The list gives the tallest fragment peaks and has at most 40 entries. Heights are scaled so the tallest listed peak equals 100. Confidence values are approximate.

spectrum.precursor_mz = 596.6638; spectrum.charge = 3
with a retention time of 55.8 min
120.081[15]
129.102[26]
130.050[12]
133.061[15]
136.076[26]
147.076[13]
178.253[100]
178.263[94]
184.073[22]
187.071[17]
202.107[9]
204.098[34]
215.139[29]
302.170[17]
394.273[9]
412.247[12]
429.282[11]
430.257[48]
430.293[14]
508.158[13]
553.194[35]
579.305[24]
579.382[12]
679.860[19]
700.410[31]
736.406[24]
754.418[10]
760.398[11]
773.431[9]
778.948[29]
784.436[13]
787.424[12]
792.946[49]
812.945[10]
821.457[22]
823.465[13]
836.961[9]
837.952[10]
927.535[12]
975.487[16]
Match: IERPTYTNLNRLIGQ
Estimated probability: 99%
Monoisotopic mass: 1786.9690 Da | Error: +0.3 ppm | Matched intensity: 39% | Bond coverage: 10 of 14 | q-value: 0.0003 | Precursor neutral mass: 1786.970 Da
Annotation:
y1-NH3: 130.05
imm. Y: 136.08
y1: 147.08
y2-NH3: 187.07
y2: 204.10
a2: 215.14
b11 2+: 679.86
y6: 700.41
b12 2+: 736.41
b6: 760.40
y13 2+: 773.43
b13-NH3 2+: 784.44
b13 2+: 792.95
b14-NH3 2+: 812.95
b14 2+: 821.46
y14 2+: 837.95
y8: 927.54
b8: 975.49

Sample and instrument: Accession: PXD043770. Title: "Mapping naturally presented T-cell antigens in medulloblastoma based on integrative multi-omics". The material is from Homo sapiens. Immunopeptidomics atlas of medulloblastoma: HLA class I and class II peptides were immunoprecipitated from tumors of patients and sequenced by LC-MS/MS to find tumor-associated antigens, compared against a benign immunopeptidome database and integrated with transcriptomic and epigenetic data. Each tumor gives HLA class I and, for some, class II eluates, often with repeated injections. The sample: material: brain tumor tissue; clinical group: medulloblastoma; extract: HLA class II immunoprecipitation (Tü39 and L243). Proteolytic digestion was not part of the sample preparation. Mass spectrometer Orbitrap Fusion Lumos, fragmentation HCD.